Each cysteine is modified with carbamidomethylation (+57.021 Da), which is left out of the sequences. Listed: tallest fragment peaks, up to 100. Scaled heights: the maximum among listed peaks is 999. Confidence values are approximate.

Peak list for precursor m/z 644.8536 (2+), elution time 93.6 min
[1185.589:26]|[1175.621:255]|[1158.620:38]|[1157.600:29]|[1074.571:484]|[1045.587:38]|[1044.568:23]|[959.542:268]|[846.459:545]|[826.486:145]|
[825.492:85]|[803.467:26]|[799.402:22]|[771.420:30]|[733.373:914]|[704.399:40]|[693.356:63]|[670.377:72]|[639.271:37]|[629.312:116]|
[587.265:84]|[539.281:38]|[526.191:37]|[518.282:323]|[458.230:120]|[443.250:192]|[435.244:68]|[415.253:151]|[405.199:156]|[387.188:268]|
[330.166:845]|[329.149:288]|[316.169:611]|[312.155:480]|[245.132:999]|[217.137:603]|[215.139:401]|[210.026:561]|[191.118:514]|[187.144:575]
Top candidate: ITDLLSQLEEK - high, 99%
Modifications: none
Molecular formula: C56H97N13O21
Calculated monoisotopic mass: 1287.6922 Da
Precursor error: +0.3 ppm
Matched intensity: 57%
Backbone bonds with an ion: 7 of 10
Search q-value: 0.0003
Source protein: Leucine-rich repeat-containing protein DDB_G0290503 isoform X1 (LOC106569441, A0ABM3CUI0)
Order not fixed by the main ion series: S6-Q7, E9-K11
Assigned peaks: a2 at 187.144 | b2 at 215.139 | b3-H2O at 312.155 | b3 at 330.166 | y3-H2O at 387.188 | y3 at 405.199 | a4 at 415.253 | b4 at 443.250 | y4 at 518.282 | y5-NH3 at 629.312 | y6 at 733.373 | b7 at 771.420 | y7 at 846.459 | y8 at 959.542 | y9 at 1074.571 | y10-H2O at 1157.600 | y10 at 1175.621

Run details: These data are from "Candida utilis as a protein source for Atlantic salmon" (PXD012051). Taxon: Salmo salar. The proteins underwent trypsin digestion. Instrument of acquisition: Q Exactive.